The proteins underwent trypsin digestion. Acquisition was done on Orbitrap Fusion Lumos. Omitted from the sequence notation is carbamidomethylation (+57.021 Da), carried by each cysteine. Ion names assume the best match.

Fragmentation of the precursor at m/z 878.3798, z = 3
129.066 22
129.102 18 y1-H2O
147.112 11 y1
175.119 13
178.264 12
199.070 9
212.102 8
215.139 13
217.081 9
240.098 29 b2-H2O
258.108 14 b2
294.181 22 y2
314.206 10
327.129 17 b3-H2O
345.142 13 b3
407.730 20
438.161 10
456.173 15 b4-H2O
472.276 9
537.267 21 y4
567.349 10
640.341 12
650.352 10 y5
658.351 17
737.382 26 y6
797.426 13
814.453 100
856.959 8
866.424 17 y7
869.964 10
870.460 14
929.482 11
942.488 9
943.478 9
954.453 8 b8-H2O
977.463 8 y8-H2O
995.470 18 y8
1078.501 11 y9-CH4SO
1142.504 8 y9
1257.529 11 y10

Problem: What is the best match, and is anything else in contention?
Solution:
  EQSEQLKEQM[+15.9949]EDM[+15.9949]EESINEFK - 99%

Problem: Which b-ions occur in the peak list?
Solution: b2 and b3.

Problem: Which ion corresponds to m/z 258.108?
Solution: The ion b2 accounts for m/z 258.108: the first 2 residues (EQ), charge 1+.

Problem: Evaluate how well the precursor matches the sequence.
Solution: Against the calculated m/z of 878.3792, the error is +0.7 ppm.

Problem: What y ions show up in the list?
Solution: y1, y2, y4, y5, y6, y7, y8, y9 and y10.